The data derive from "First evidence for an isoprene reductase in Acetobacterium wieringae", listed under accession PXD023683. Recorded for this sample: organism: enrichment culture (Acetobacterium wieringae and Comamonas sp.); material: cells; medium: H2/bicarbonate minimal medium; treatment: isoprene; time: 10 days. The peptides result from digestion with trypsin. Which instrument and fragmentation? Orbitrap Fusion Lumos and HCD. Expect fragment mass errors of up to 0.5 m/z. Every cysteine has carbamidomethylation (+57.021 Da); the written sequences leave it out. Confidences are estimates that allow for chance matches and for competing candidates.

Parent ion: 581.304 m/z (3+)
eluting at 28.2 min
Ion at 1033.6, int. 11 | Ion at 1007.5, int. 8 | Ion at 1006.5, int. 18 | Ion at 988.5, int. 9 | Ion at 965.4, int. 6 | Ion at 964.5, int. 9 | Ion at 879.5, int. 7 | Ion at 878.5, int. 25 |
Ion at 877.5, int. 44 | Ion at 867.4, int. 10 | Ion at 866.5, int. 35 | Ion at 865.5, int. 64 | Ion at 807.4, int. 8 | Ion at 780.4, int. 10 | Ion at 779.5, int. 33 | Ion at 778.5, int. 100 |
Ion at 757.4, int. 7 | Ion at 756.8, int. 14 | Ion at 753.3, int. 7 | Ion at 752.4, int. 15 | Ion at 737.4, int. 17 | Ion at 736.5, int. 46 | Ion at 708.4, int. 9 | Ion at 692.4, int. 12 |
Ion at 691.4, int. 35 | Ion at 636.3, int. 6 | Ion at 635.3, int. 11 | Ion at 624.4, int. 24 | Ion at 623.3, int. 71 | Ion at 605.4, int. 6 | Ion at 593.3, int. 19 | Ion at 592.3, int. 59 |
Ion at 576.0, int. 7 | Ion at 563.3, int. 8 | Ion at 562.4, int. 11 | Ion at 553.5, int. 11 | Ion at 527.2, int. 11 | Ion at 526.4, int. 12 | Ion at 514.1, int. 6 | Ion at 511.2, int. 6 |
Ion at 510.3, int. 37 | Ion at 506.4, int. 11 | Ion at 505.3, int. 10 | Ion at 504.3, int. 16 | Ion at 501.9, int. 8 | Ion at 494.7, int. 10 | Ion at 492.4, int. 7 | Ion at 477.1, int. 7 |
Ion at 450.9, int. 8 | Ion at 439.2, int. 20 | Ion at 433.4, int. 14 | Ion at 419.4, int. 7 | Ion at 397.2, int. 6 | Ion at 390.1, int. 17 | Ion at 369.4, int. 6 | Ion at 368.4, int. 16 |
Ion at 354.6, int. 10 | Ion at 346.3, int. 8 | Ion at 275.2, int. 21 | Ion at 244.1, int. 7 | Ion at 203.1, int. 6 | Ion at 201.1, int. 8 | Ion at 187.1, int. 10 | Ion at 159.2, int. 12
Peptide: TEHAALIEVSVSDDKK (0.99)
Modifications: none | Formula: C74H124N20O28 | Theoretical neutral mass: 1740.8894 Da | Share of listed intensity explained: 74% | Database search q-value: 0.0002 | Order not fixed by the main ion series: T1-E2, H3-A4
Fragment assignments:
Ion at 1033.6, int. 11 = b10-H2O | Ion at 1007.5, int. 8 = y9 iso1 | Ion at 1006.5, int. 18 = y9 | Ion at 988.5, int. 9 = y9-H2O | Ion at 965.4, int. 6 = b9 iso1 | Ion at 964.5, int. 9 = b9 | Ion at 879.5, int. 7 = unknown | Ion at 878.5, int. 25 = y8 iso1 |
Ion at 877.5, int. 44 = y8 | Ion at 867.4, int. 10 = unknown | Ion at 866.5, int. 35 = b8 iso1 | Ion at 865.5, int. 64 = b8 | Ion at 807.4, int. 8 = unknown | Ion at 780.4, int. 10 = unknown | Ion at 779.5, int. 33 = y7 iso1 | Ion at 778.5, int. 100 = y7 |
Ion at 757.4, int. 7 = unknown | Ion at 756.8, int. 14 = y14++ | Ion at 753.3, int. 7 = unknown | Ion at 752.4, int. 15 = unknown | Ion at 737.4, int. 17 = b7 iso1 | Ion at 736.5, int. 46 = b7 | Ion at 708.4, int. 9 = a7 | Ion at 692.4, int. 12 = y6 iso1 |
Ion at 691.4, int. 35 = y6 | Ion at 636.3, int. 6 = unknown | Ion at 635.3, int. 11 = unknown | Ion at 624.4, int. 24 = b6 iso1 | Ion at 623.3, int. 71 = b6 | Ion at 605.4, int. 6 = b6-H2O | Ion at 593.3, int. 19 = y5 iso1 | Ion at 592.3, int. 59 = y5 |
Ion at 576.0, int. 7 = b11++ | Ion at 563.3, int. 8 = unknown | Ion at 562.4, int. 11 = unknown | Ion at 553.5, int. 11 = unknown | Ion at 527.2, int. 11 = unknown | Ion at 526.4, int. 12 = b10++ | Ion at 514.1, int. 6 = unknown | Ion at 511.2, int. 6 = b5 iso1 |
Ion at 510.3, int. 37 = b5 | Ion at 506.4, int. 11 = unknown | Ion at 505.3, int. 10 = y4 | Ion at 504.3, int. 16 = unknown | Ion at 501.9, int. 8 = unknown | Ion at 494.7, int. 10 = unknown | Ion at 492.4, int. 7 = unknown | Ion at 477.1, int. 7 = unknown |
Ion at 450.9, int. 8 = unknown | Ion at 439.2, int. 20 = b4 | Ion at 433.4, int. 14 = b8++ | Ion at 419.4, int. 7 = unknown | Ion at 397.2, int. 6 = unknown | Ion at 390.1, int. 17 = unknown | Ion at 369.4, int. 6 = unknown | Ion at 368.4, int. 16 = unknown |
Ion at 354.6, int. 10 = unknown | Ion at 346.3, int. 8 = y6++ | Ion at 275.2, int. 21 = y2 | Ion at 244.1, int. 7 = unknown | Ion at 203.1, int. 6 = a2 | Ion at 201.1, int. 8 = unknown | Ion at 187.1, int. 10 = unknown | Ion at 159.2, int. 12 = unknown